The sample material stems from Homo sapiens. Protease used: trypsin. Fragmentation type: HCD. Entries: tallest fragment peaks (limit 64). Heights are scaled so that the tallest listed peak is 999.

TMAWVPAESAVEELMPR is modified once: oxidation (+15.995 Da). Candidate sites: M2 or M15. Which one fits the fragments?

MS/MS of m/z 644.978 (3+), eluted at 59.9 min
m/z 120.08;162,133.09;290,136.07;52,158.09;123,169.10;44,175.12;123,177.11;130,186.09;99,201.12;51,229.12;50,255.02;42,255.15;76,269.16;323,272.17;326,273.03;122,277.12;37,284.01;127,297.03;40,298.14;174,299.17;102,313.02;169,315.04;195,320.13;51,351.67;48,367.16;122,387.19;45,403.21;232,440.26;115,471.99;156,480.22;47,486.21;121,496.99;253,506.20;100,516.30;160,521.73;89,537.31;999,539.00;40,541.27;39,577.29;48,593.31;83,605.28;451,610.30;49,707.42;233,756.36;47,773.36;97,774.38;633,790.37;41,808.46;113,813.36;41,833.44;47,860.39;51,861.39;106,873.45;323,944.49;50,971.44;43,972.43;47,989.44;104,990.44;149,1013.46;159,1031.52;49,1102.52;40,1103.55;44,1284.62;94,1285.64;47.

The residue carrying it is M2: TM[+15.9949]AWVPAESAVEELMPR. M2 fits b5 at 605.28, y6 at 774.38 and y7 at 873.45; the alternative, M15, fails to.

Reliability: firm
What each peak is: 774.38 is y6; 605.28 is b5; 272.17 is y2; 873.45 is y7; 403.21 is y3; 298.14 is int(PAE); 516.30 is y4; 175.12 is y1; 158.09 is y1-NH3; 989.44 is b9; 506.20 is b4; 773.36 is b7; 255.15 is y2-NH3; 320.13 is b3; 944.49 is y8; 1031.52 is y9; 756.36 is y6-H2O; 387.19 is int(ESAV); 971.44 is b9-H2O